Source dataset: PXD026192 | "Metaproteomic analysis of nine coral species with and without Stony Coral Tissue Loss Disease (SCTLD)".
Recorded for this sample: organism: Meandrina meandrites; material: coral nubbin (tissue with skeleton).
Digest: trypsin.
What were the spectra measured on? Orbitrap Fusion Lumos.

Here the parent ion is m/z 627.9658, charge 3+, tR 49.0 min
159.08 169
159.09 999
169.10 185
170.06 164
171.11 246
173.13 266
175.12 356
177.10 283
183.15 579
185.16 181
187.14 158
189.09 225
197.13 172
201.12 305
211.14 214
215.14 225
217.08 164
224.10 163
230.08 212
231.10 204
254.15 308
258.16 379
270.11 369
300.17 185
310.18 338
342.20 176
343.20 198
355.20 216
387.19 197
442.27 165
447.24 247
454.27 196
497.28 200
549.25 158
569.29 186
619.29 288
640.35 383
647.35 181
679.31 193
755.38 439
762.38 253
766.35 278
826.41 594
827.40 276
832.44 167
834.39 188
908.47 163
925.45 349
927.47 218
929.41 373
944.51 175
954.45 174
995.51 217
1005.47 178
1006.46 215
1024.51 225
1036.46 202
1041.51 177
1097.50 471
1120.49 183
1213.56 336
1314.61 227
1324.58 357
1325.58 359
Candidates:
- NGPIWTGDNTADWGHLK - firm, 99%
Modified residues: none
Elemental formula: C84H120N24O26
Error: -2.6 ppm
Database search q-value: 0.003
Order not shown by the fragments: N1-W5, G7-D8, G14-K17
Ions assigned:
mz,ion
454.27,y4
640.35,y5
755.38,y6
826.41,y7
927.47,y8
1041.51,y9
1213.56,y11
1314.61,y12
159.09,W immonium